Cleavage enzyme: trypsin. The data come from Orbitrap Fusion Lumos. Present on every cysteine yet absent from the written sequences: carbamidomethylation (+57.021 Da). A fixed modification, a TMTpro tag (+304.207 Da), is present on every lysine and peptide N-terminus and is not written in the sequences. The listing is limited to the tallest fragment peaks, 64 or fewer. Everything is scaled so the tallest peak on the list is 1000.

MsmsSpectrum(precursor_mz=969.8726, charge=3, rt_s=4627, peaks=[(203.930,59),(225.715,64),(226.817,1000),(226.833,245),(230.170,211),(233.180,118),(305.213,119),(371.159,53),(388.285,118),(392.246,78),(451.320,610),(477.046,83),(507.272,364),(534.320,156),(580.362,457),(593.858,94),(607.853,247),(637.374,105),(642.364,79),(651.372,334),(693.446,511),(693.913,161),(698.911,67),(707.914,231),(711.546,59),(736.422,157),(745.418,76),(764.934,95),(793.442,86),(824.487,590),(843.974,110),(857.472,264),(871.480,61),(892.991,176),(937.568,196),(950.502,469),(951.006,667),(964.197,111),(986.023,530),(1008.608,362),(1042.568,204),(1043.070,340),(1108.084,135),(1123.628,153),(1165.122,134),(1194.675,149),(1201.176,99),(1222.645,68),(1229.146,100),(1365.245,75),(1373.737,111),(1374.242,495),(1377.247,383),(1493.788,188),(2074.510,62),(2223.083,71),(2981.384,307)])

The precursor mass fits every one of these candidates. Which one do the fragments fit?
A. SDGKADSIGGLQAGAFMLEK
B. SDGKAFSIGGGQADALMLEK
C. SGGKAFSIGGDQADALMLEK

Choice B, SDGKAFSIGGGQADALMLEK.

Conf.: 0.99
Explained peaks: 951.01 = b14^2 13C; 451.32 = y1; 824.49 = y4; 986.02 = b15^2; 693.45 = y3; 950.50 = b14^2; 580.36 = y2; 507.27 = b2; 1008.61 = y6; 1043.07 = b16^2 13C; 651.37 = b7^2; 857.47 = b12^2; 607.85 = b6^2; 707.91 = b8^2; 1042.57 = b16^2; 937.57 = y5; 1493.79 = y12; 892.99 = b13^2; 736.42 = b9^2; 534.32 = b5^2; 1123.63 = y7; 1194.68 = y8; 1108.08 = b17^2; 305.21 = cleaved tag; 964.20 = parent-17^3; 1229.15 = b19^2; 1201.18 = y18^2; 764.93 = b10^2; 793.44 = b11^2; 642.36 = b7-18^2; 392.25 = b1; 698.91 = b8-18^2